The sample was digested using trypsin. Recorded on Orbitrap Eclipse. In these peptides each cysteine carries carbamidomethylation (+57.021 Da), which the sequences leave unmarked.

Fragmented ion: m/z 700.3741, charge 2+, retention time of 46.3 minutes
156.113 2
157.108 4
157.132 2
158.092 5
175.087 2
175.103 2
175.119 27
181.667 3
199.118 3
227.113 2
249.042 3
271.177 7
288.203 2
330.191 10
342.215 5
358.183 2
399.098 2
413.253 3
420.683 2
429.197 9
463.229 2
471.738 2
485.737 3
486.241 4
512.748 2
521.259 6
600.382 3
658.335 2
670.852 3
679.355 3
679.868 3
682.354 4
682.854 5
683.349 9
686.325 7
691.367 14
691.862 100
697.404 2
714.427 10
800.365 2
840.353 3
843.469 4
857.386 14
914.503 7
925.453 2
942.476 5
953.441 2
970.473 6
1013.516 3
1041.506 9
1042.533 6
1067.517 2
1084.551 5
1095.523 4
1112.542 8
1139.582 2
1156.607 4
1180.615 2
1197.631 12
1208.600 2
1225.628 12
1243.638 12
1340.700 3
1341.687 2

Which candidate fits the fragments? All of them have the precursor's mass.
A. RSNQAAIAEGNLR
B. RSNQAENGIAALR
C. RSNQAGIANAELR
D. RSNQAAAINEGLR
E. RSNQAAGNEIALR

It is B, RSNQAENGIAALR.

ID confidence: almost certain
Interpreted peaks: {"157.11": "y1-H2O", "158.09": "y1-NH3", "175.12": "y1", "227.11": "b2-NH3", "271.18": "y2-NH3", "288.20": "y2", "330.19": "a3", "342.22": "y3-NH3", "358.18": "b3", "413.25": "y4-NH3", "420.68": "b8-NH3++", "429.20": "b8++", "485.74": "b9++", "486.24": "b4", "512.75": "b10-NH3++", "521.26": "b10++", "600.38": "y6", "686.33": "b6", "691.37": "parent-H2O++", "691.86": "parent-NH3++", "697.40": "y7-NH3", "714.43": "y7", "800.37": "b7", "840.35": "b8-NH3", "843.47": "y8", "857.39": "b8", "914.50": "y9", "942.48": "a9", "953.44": "b9-NH3", "970.47": "b9", "1013.52": "a10", "1041.51": "b10", "1084.55": "a11", "1095.52": "b11-NH3", "1112.54": "b11", "1139.58": "y11-NH3", "1156.61": "y11", "1197.63": "a12", "1208.60": "b12-NH3", "1225.63": "b12", "1243.64": "y12"}